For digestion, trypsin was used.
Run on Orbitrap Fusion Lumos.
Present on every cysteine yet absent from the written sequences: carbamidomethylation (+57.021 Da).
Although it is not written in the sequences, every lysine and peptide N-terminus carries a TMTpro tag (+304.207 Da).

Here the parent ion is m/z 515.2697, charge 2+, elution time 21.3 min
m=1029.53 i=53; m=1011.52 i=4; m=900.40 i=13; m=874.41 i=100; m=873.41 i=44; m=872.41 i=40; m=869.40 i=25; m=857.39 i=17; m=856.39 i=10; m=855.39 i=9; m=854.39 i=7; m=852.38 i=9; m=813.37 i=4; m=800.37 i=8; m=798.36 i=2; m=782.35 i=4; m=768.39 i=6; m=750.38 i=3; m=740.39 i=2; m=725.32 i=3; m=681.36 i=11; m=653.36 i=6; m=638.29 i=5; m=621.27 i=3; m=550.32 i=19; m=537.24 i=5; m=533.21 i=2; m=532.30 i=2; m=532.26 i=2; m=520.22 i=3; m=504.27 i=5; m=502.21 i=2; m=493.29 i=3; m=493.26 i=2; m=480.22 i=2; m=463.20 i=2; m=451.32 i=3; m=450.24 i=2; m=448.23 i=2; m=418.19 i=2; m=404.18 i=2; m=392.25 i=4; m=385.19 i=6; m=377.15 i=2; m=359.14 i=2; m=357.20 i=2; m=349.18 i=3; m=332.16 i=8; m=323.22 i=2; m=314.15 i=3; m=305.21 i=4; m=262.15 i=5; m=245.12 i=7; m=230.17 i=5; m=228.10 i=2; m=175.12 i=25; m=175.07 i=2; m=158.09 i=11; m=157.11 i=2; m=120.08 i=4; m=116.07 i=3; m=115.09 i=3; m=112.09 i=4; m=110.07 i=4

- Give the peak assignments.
  1029.53 precursor, 175.12 y1, 550.32 b3, 158.09 y1-17, 681.36 b4, 332.16 y3-17, 245.12 y2-17, 653.36 a4, 768.39 b5, 537.24 y5, 262.15 y2, 638.29 y6, 112.09 imm(R-17), 392.25 b1, 305.21 cleaved tag, 349.18 y3, 750.38 b5-18, 493.29 b2, 520.22 y5-17, 621.27 y6-17, 740.39 a5, 377.15 int TGMS, 463.20 y4-17, 532.30 b3-18, 480.22 y4, 157.11 y1-18

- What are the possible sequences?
  STGMSSR
Est. probability: 99%

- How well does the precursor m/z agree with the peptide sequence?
  +0.3 ppm, based on a calculated m/z of 515.2695.

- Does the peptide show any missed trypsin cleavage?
  None.

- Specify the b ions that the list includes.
  b1, b2, b3, b4 and b5.